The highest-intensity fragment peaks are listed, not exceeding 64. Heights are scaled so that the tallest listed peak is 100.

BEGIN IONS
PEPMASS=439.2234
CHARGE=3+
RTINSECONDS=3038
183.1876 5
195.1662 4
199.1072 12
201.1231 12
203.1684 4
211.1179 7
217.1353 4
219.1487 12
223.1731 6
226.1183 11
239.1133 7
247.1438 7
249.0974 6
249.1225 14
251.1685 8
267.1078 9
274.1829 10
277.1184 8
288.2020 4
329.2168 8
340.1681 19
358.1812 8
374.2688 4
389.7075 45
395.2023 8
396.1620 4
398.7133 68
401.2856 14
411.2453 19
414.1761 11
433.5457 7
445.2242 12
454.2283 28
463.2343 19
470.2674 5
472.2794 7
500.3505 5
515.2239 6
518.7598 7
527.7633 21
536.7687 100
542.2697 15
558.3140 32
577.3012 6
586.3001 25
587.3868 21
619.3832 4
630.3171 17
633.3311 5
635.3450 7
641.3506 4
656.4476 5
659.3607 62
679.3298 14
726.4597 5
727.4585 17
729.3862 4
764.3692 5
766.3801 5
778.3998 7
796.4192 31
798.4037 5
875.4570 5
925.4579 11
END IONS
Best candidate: (+43.01)-TVFEHTFHVR
Est. probability: 99%
Modifications: carbamylation on the N-terminus; Error: +1.1 ppm; Intensity explained: 66%; Backbone bonds with an ion: 7 of 9; From protein: Glycine--tRNA ligase (GARS1, P41250); Residues: 587-596; Residues whose order the peaks leave open: H8-R10
Fragment matches:
| m/z | ion |
|---|---|
| 211.1179 | int(HT-CO) |
| 219.1487 | int(VF-CO) |
| 226.1183 | b(2)-H2O |
| 239.1133 | int(HT) |
| 247.1438 | int(VF) |
| 249.0974 | int(EH-H2O) |
| 249.1225 | int(TF) |
| 267.1078 | int(EH) |
| 277.1184 | int(FE) |
| 358.1812 | y(8)+++ |
| 389.7075 | y(6)-H2O++ |
| 398.7133 | y(6)++ |
| 411.2453 | y(3) |
| 414.1761 | int(FEH) |
| 433.5457 | parent-NH3+++ |
| 454.2283 | y(7)-H2O++ |
| 463.2343 | y(7)++ |
| 515.2239 | int(FEHT) |
| 527.7633 | y(8)-H2O++ |
| 536.7687 | y(8)++ |
| 558.3140 | y(4) |
| 577.3012 | y(9)-H2O++ |
| 586.3001 | y(9)++ |
| 641.3506 | y(5)-H2O |
| 659.3607 | y(5) |
| 796.4192 | y(6) |
| 925.4579 | y(7) |

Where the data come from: The sample originates from Homo sapiens. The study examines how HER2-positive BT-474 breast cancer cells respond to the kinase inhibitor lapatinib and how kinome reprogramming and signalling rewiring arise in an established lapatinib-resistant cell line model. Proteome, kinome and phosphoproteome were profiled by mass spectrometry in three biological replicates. Conditions of this sample: strain: BT-474; material: cultured breast cancer cells; extract: full proteome, hydrophilic strong anion exchange fractionation; fraction: 7. Which fragmentation method? HCD.